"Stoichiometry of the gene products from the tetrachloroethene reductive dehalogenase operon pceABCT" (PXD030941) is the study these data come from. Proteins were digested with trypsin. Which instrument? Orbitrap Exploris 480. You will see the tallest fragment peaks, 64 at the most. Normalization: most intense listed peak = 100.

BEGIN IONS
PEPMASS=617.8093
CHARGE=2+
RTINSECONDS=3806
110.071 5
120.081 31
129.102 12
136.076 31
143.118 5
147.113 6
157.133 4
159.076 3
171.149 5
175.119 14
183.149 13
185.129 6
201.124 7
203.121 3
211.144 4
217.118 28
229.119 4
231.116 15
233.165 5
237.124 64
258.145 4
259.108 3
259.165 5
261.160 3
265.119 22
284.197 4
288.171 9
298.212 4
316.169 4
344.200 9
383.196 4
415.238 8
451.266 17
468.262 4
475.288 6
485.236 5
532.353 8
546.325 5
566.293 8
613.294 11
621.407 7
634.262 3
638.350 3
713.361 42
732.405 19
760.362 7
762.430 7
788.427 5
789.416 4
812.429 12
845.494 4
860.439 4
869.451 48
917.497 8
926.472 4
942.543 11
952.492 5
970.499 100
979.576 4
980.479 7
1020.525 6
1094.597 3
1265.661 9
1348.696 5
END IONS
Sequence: TYTGVFDYIR [very high, 99%]
Monoisotopic mass: 1233.6030 Da
Error: +0.9 ppm
Explained intensity: 55%
Bond coverage: 7 of 9
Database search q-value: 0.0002
Order taken from the database: T1-Y2, Y8-I9
Assigned peaks: imm. F = 120.081; imm. Y = 136.076; int(TG) = 159.076; y1+ = 175.119; a2+ = 237.124; int(TGV) = 258.145; b2+ = 265.119; y3+ = 451.266; y4+ = 566.293; y5+ = 713.361; y6+ = 812.429; y7+ = 869.451; y8-H2O+ = 952.492; y8+ = 970.499